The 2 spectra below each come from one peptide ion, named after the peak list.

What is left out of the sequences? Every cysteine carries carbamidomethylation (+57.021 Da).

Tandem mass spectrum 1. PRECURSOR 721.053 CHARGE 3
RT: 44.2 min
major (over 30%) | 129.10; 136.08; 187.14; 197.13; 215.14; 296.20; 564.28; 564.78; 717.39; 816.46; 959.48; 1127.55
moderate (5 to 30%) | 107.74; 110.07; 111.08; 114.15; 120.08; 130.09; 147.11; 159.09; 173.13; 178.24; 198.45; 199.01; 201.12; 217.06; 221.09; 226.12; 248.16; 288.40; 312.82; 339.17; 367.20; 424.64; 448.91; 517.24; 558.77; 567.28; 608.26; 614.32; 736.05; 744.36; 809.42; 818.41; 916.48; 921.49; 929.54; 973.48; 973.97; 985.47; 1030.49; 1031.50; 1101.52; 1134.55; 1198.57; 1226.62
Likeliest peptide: QVKEEFGSIDVLVNNAGITK
Confidence: good
Formula: C95H157N25O32 | Explained intensity: 21%
Interpreted peaks:
147.11,y1
248.16,y2
717.39,y7
816.46,y8
929.54,y9
614.32,b5
818.41,b7
567.28,b10(2+)
129.10,y1-H2O
130.09,y1-NH3
201.12,y4-NH3(2+)
744.36,b6-NH3
120.08,imm. F

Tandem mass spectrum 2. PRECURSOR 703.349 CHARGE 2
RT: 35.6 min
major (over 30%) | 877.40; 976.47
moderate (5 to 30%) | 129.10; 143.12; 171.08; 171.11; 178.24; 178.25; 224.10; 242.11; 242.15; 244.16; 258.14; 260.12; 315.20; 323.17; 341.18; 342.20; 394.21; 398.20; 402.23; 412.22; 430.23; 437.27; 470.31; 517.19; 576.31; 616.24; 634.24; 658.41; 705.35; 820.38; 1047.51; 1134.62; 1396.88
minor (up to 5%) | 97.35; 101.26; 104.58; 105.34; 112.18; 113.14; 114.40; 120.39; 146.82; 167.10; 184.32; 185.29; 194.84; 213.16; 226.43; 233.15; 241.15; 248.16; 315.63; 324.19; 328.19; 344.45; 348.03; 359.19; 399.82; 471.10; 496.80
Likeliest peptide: GLSTAVGDEGGFAPK
Confidence: firm
Formula: C61H96N16O22 | Explained intensity: 61%
Interpreted peaks:
244.16,y2
315.20,y3
576.31,y6
705.35,y7
820.38,y8
877.40,y9
976.47,y10
1047.51,y11
171.11,b2
258.14,b3
359.19,b4
430.23,b5
129.10,y1-H2O
341.18,b4-H2O
412.22,b5-H2O
143.12,a2
402.23,a5
242.11,internal-STA-H2O
260.12,internal-STA

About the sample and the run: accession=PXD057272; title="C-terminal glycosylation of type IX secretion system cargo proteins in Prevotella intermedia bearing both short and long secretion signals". Derived from Prevotella intermedia ATCC 25611 = DSM 20706. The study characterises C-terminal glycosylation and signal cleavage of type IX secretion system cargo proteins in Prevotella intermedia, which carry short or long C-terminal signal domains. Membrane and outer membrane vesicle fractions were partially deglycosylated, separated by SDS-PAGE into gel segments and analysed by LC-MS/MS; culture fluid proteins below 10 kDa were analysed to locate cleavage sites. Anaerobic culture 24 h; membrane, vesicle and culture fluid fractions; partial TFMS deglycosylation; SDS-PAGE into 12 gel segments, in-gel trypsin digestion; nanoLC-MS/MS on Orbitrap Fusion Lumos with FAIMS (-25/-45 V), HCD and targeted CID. Experimental condition: strain: ATCC 25611; medium: brain-heart infusion and tryptic soy broth with hemin, vitamin K and cysteine; time: 24 h growth. Cleaved with trypsin. Which instrument and fragmentation? Orbitrap Fusion Lumos and HCD.